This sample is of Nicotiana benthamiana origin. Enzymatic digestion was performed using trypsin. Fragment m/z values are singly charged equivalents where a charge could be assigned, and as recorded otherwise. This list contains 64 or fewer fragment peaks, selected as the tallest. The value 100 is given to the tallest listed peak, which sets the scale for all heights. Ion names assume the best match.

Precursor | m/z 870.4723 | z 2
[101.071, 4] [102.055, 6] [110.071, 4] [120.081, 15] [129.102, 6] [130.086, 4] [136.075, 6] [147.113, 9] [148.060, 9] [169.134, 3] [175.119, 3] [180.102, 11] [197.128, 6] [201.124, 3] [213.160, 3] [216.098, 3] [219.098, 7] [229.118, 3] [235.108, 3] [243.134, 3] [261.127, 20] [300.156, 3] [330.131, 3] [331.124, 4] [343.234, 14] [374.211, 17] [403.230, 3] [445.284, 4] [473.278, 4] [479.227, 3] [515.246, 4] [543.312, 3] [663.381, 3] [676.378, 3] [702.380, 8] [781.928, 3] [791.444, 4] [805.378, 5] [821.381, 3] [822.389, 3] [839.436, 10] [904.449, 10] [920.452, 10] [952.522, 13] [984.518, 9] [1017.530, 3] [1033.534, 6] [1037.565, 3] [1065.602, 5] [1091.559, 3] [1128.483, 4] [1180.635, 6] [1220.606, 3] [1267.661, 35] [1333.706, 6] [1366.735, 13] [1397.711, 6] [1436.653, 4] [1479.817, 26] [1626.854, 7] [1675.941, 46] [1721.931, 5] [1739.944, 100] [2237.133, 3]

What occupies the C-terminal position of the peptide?
K (lysine).

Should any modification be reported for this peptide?
Yes, it bears oxidation on M2.

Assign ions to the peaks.
147.113  y1
343.234  y3
702.380  y7
839.436  y8
952.522  y9
1065.602  y10
1180.635  y11
1267.661  y12
1366.735  y13
1479.817  y14
1626.854  y15
261.127  b2
374.211  b3
473.278  b4
1397.711  b13
129.102  y1-H2O
130.086  y1-NH3
197.128  b2-CH4SO
1333.706  b13-CH4SO
445.284  a4
1739.944  precursor
110.071  imm(H)

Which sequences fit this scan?
LM(+15.99)LVSDILHNSSAPVK
Match probability: 0.99

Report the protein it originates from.
U2 snRNP-associated SURP motif-containing protein-like isoform X1 (LOC104237734, A0A1U7XUS8, Nicotiana sylvestris), residues 498 to 513; the same sequence is also encoded elsewhere (other genes: 2).

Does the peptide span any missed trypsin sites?
Zero missed sites.

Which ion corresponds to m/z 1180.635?
For m/z 1180.635, the assignment is y11: the last 11 residues (DILHNSSAPVK), charge 1+.